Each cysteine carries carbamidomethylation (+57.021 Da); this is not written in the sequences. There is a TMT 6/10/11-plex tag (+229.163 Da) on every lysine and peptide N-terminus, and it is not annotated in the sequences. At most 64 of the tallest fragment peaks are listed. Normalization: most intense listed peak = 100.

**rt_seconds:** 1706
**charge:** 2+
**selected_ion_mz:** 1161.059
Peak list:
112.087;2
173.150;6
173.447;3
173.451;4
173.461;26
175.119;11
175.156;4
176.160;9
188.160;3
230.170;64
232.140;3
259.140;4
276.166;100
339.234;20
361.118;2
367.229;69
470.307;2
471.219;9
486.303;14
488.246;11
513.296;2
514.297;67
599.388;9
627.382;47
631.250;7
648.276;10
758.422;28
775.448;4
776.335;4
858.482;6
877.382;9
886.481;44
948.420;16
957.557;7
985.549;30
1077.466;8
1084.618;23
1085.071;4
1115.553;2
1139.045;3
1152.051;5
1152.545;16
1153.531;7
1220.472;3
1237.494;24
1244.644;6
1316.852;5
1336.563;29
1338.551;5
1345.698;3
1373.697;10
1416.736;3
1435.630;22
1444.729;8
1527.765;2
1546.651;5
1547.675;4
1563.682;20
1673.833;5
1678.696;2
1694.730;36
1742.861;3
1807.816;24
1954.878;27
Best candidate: HFIMQVVCEATQCPDTR
Match confidence: very high
Competing matches: none close
Modifications: only the fixed ones; Monoisotopic mass: 2320.0965 Da; Share of listed intensity explained: 90%; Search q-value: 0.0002; Source protein: Importin subunit beta-1 (KPNB1, Q14974); Location: 216-232; Precursor neutral mass: 2320.103 Da; Stretches of unproven order: P14-D15
Marked peaks: 276.17 y2 | 367.23 b1 | 514.30 b2 | 230.17 whole tag | 627.38 b3 | 886.48 b5 | 1694.73 y14 | 985.55 b6 | 1336.56 y11 | 758.42 b4 | 1954.88 y16 | 1807.82 y15 | 1237.49 y10 | 1084.62 b7 | 1435.63 y12 | 339.23 a1 | 1563.68 y13 | 1152.55 prec-17^2 | 948.42 y8 | 486.30 a2 | 488.25 y4 | 175.12 y1 | 648.28 y5 | 1373.70 b9 | 471.22 y4-17 | 877.38 y7 | 599.39 a3 | 1077.47 y9 | 1444.73 b10 | 631.25 y5-17 | 957.56 a6 | 858.48 a5 | 1244.64 b8 | 1152.05 prec-18^2 | 1546.65 y13-17 | 1673.83 b12 | 776.34 y6 | 259.14 y2-17 | 1220.47 y10-17 | 1345.70 a9 | 1416.74 a10 | 361.12 int(CEA) | 112.09 imm R-17 | 1527.77 b11-18

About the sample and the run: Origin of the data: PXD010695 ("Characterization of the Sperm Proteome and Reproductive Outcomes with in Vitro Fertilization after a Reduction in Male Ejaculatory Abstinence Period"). The sample was sourced from Homo sapiens. Experimental condition: material: sperm from semen; clinical group: normal. Peptides were produced with trypsin as the protease. For these measurements the instrument was Orbitrap Fusion and fragmentation was done by HCD.